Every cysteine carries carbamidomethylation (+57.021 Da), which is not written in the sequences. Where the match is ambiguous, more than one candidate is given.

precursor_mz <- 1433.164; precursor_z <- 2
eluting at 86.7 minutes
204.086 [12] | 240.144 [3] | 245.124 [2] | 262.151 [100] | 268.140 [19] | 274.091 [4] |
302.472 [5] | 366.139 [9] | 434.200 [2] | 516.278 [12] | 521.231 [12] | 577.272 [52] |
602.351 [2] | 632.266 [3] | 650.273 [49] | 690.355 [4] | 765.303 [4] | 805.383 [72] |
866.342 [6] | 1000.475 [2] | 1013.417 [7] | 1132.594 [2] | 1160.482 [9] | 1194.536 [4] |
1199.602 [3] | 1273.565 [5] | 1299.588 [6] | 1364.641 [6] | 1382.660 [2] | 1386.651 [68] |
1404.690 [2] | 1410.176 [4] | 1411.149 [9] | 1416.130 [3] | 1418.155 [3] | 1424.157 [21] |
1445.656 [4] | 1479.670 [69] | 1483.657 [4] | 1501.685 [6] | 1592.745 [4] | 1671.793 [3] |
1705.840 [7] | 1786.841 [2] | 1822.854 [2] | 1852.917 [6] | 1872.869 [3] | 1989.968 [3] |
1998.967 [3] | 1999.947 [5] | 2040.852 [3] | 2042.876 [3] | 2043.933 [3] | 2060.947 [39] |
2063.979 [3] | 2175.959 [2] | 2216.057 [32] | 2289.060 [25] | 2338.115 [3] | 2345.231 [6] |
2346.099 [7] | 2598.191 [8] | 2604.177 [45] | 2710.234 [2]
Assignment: (pyro)-QRPPDLDTSSNAVDLLFFTDESGDSR
Confidence: confident
Matched intensity: 86% | Bonds covered: 17 of 25 | Residues the ladder does not order: Q1-R2, P3-D5, T8-S9, S10-N11, A12-V13, G23-D24, S25-R26
Annotation: 262.151 [y2], 805.383 [b7], 1479.670 [b14], 1386.651 [y12], 577.272 [b5], 650.273 [y6], 2604.177 [b24], 2060.947 [y19], 2216.057 [b20], 2289.060 [y21], 1424.157 [p-H2O(2+)], 268.140 [b2], 521.231 [y5], 1160.482 [y10], 2598.191 [y24], 1013.417 [y9], 1705.840 [b16], 1501.685 [y13], 1364.641 [b13], 1299.588 [y24(2+)], 866.342 [y8], 1852.917 [b17], 1999.947 [b18], 1273.565 [y11], 1592.745 [b15], 765.303 [y7], 1483.657 [y13-H2O], 690.355 [b6], 1194.536 [b11], 1671.793 [y15], 240.144 [a2], 1872.869 [y17], 2043.933 [y19-NH3], 632.266 [y6-H2O], 245.124 [y2-NH3], 1000.475 [b18(2+)], 2175.959 [y20], 434.200 [y4]

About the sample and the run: Taxon: Homo sapiens. The protease here was trypsin. Acquisition instrument: Q Exactive HF.